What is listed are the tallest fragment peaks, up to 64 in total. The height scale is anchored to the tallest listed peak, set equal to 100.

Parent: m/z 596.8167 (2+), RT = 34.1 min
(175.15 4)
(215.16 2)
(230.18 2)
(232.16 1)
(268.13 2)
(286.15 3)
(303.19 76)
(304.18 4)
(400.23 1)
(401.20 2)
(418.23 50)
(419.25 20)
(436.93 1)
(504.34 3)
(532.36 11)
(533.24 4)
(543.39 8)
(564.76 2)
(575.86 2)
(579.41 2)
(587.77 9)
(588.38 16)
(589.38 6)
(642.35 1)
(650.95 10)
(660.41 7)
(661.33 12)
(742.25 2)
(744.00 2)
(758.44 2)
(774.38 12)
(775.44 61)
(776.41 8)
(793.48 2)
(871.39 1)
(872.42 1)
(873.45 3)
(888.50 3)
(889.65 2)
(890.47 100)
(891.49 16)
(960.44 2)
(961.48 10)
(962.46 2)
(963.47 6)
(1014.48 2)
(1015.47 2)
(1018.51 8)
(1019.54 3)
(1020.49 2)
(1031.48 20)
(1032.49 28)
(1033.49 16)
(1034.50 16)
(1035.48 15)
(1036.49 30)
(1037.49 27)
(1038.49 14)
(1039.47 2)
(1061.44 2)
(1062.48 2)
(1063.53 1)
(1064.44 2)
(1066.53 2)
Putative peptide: (tmtpro)-NLGADDAGR (99%)
Modified residues: a TMTpro tag on the N-terminus | Formula: C42[13C]7H82N14[15N]2O18 | Precursor mass error: +1.7 ppm | Explained intensity: 62% | Cleavages seen: 8 of 8 | From protein: Lethal(2) giant larvae protein homolog 1 (Llgl1, G3V6I1) | Protein positions: 1052-1060 | Precursor neutral mass: 1191.619 Da | Order not fixed by the main ion series: none
Peak assignments:
y1: 175.15
y2-NH3: 215.16
y2: 232.16
y3-NH3: 286.15
y3: 303.19
y4-NH3: 401.20
y4: 418.23
b1: 419.25
a2: 504.34
b2: 532.36
precursor-H2O^2: 587.77
b3: 589.38
b4: 660.41
y7: 661.33
y8: 774.38
b5: 775.44
b5 isotope: 776.41
b6-H2O: 872.42
b6-NH3: 873.45
b6: 890.47
b6 isotope: 891.49
b7: 961.48
b7 isotope: 962.46
b8: 1018.51
b8 isotope: 1019.54

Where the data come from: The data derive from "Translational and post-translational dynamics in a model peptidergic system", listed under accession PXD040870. In terms of species, the sample is from Rattus norvegicus. Experimental condition: strain: Sprague Dawley; material: supraoptic nucleus (neuronal cell bodies); group: treatments mixed within TMT plex: control and 48 h water deprivation; fraction: 13. Proteins were cut into peptides with trypsin. Acquired on Orbitrap Fusion Lumos with CID. The fragment scans are low resolution (about ±0.5 m/z).